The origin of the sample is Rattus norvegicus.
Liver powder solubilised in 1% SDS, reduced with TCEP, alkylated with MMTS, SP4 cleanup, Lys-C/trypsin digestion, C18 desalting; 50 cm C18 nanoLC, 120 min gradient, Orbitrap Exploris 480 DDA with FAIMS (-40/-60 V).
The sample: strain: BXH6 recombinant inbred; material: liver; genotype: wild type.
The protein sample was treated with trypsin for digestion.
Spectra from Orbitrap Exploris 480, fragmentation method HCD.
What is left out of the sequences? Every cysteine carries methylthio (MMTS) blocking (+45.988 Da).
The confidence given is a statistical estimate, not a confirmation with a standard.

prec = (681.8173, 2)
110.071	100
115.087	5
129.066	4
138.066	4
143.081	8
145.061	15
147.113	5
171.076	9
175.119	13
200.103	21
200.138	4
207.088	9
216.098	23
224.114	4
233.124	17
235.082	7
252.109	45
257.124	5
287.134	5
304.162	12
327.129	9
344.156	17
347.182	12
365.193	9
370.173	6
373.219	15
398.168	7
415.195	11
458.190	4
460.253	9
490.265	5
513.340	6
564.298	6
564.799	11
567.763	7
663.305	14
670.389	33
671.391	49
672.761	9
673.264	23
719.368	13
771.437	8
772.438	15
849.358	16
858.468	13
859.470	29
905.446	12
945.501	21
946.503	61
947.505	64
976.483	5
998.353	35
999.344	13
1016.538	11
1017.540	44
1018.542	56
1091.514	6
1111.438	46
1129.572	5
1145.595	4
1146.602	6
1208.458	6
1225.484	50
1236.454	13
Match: AAEDAWTQSQQK
Conf.: strong, 90%
Modifications: none | Intensity explained: 5% | Bonds covered: 7 of 11 | Taxon: Rattus norvegicus | Neutral mass: 1361.620 Da
Identified fragments:
y1	147.11
y4	490.27
y6	719.37
y7	905.45
y8	976.48
y9	1091.51
b2	143.08
b5	458.19
a2	115.09
Another precursor seems to contribute: SGAQASSTPLSPTR, 2+, precursor 680.35. Ions: b2 145.06, y1 175.12, b3 216.10, b4 344.16, y3 373.22, b5 415.20, y4 460.25, y6 670.39, y7 771.44, y8 858.47, y9 945.50, y10 1016.54